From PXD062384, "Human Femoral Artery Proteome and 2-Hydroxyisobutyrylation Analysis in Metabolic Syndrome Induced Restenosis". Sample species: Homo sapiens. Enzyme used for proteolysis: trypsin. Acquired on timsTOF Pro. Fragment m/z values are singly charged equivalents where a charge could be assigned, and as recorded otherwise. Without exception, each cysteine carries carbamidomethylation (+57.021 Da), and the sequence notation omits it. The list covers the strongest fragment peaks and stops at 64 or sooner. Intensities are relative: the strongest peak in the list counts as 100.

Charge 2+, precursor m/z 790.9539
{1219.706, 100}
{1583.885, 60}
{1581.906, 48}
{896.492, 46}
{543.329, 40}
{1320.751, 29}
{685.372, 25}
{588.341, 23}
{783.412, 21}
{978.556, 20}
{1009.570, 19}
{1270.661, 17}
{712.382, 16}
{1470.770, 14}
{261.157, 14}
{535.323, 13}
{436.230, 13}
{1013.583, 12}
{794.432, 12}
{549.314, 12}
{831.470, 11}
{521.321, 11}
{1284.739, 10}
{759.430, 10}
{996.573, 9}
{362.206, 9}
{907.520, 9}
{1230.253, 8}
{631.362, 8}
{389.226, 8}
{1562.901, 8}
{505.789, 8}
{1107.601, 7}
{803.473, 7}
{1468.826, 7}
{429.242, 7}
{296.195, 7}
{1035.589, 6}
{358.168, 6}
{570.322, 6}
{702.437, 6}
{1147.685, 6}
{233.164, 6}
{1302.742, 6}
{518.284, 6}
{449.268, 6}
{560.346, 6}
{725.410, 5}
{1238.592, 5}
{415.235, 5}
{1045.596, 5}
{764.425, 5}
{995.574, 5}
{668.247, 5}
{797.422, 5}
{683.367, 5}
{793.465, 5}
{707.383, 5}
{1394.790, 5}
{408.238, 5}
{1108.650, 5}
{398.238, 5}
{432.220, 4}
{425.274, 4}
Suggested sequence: IFTPLLHQIELEK
Confidence: 0.99
PTMs: none
Formula: C75H121N17O20
Intensity explained: 31%
Cleavages seen: 7 of 12
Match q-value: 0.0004
Protein: Glucose-6-phosphate 1-dehydrogenase (G6PD, P11413)
Location: 464-476
Observed mass: 1579.893 Da
Assigned peaks: 1219.706 y_10; 896.492 y_7; 1320.751 y_11; 1009.570 y_8; 261.157 b_2; 759.430 y_6; 362.206 b_3; 631.362 y_5; 233.164 a_2; 1302.742 y_11-H2O; 518.284 y_4; 725.410 y_12-H2O++; 425.274 internal TPLL